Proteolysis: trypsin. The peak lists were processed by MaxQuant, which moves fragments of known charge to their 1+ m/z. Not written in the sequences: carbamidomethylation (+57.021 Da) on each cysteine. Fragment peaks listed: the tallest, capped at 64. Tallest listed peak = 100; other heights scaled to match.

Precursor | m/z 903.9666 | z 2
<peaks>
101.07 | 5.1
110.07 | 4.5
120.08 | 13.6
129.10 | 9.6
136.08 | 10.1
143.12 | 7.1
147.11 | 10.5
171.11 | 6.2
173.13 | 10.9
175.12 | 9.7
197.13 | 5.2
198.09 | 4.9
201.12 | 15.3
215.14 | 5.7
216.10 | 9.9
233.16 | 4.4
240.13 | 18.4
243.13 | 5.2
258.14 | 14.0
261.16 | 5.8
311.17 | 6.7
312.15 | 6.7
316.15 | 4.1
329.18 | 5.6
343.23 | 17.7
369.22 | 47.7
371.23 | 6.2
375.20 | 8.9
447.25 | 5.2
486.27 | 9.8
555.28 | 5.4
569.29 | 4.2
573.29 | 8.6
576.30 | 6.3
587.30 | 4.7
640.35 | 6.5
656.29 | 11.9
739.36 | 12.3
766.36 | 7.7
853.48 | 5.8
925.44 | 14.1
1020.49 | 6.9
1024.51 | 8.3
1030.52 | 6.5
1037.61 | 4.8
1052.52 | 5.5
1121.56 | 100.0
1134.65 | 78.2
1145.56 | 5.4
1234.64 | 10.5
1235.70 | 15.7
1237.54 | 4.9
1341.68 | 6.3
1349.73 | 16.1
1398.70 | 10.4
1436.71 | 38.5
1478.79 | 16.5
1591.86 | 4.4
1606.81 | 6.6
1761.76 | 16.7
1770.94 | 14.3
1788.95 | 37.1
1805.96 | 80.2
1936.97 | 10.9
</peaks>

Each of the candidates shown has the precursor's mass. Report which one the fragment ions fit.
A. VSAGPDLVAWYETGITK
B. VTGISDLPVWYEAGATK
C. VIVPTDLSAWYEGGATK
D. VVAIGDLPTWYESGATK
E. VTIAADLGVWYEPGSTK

Option: B; peptide: VTGISDLPVWYEAGATK.

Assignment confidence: confident, 99%
Fragment assignments: 1121.56 (y10); 1436.71 (y13); 240.13 (b3-H2O); 343.23 (a4); 201.12 (b2); 925.44 (y8); 258.14 (b3); 739.36 (y7); 173.13 (a2); 147.11 (y1); 1234.64 (y11); 136.08 (immonium Y); 129.10 (y1-H2O); 573.29 (b6); 1024.51 (y9); 1606.81 (y15); 576.30 (y6); 371.23 (b4); 555.28 (b6-H2O); 447.25 (y5); 316.15 (int. ISD)